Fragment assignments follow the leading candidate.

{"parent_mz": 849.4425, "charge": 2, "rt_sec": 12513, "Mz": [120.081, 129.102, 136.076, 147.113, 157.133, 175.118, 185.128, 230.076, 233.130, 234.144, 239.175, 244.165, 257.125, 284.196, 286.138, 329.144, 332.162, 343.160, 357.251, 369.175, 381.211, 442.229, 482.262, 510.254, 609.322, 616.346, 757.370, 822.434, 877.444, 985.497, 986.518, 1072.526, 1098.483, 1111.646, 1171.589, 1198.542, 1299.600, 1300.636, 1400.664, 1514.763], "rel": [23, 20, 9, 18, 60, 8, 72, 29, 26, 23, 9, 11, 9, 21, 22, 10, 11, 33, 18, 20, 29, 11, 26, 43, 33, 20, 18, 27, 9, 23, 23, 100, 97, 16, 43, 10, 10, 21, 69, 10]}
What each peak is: 147.11 -> y1+, 234.14 -> y2+, 381.21 -> y3+, 510.25 -> y4+, 609.32 -> y5+, 822.43 -> y7+, 985.50 -> y8+, 1072.53 -> y9+, 1171.59 -> y10+, 1400.66 -> y12+, 757.37 -> y13++, 185.13 -> b2+, 129.10 -> y1-H2O+, 1300.64 -> b12-NH3+, 157.13 -> a2+, 230.08 -> internal-N[Deamidated]N, 329.14 -> internal-N[Deamidated]NV, 343.16 -> internal-LN[Deamidated]N, 442.23 -> internal-LN[Deamidated]NV, 120.08 -> imm(F), 136.08 -> imm(Y)
Proposed sequence: ALLN[Deamidated]NVSYNVVEFSK (toss-up, 60%) or ALLNN[Deamidated]VSYNVVEFSK (toss-up, 40%)
The peaks do not settle the modification site.
From protein: Cleavage and polyadenylation specificity factor subunit 2 (CPSF2, Q9P2I0)
Location: 267-281
Organism: Homo sapiens
Observed mass: 1696.870 Da

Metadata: Biological source: Homo sapiens. Conditions of this sample: strain: K562; treatment: none (nuclear proteome); extract: nuclear extract, FASP digest; method: label-free, SAX fractionation; fraction: SAX pH 8. Ions fragmented via HCD.